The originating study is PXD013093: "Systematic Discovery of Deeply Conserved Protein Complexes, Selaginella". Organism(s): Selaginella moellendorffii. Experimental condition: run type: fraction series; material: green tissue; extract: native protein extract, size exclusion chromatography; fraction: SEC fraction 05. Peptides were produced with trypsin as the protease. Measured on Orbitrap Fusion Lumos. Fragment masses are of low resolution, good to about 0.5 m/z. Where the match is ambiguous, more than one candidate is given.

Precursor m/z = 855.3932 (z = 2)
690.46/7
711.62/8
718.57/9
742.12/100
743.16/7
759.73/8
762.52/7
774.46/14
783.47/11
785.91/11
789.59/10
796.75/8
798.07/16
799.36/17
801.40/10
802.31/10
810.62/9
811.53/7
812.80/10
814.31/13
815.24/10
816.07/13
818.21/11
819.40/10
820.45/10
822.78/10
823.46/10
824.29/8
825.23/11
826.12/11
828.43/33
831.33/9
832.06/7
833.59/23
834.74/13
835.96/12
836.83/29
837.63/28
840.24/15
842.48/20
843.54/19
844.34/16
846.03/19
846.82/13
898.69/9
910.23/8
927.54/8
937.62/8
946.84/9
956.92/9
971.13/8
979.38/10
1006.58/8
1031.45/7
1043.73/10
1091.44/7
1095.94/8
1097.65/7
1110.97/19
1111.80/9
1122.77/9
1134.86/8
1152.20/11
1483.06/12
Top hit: INPDQVEMYADSTAR (confidence 0.80); else something unlisted (confidence 0.20)
Assignments: y7 783.47; y13++ 742.12; b8 927.54; b8-NH3 910.23